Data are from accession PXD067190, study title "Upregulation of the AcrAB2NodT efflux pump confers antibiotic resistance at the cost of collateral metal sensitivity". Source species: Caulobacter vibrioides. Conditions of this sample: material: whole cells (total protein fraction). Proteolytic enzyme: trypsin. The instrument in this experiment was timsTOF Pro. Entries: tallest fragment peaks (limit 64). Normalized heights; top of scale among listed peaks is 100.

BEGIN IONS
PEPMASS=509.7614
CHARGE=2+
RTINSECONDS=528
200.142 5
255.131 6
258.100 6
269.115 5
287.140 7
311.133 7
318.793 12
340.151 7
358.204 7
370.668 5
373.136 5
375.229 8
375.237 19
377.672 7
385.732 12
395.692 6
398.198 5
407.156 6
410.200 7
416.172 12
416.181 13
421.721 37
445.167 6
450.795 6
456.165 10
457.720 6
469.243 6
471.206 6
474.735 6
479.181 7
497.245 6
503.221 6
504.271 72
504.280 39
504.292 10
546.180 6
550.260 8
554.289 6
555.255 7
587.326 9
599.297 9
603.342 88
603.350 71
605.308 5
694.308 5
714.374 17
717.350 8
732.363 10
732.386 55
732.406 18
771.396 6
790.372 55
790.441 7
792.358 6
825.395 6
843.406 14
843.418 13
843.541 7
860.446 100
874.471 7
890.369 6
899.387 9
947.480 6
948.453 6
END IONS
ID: ASQEVELSR, confident
Chemical formula: C41H71N13O17
Precursor error: -0.8 ppm
Intensity explained: 42%
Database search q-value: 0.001
Protein: Flagellar motor protein MotA (CA606_09535, A0A290MKH6)
Position in protein: 161-169
Species: Caulobacter vibrioides
Neutral mass: 1017.508 Da
Peptide ends: one end was not made by the enzyme
Residues the ladder does not order: L7-R9
What each peak is: {"287.14": "b3", "358.20": "y3-NH3", "375.24": "y3", "416.18": "b4", "421.72": "y7-H2O^2", "497.25": "b5-H2O", "504.28": "y4", "603.34": "y5", "714.37": "y6-H2O", "732.39": "y6", "843.42": "y7-NH3", "860.45": "y7", "947.48": "y8"}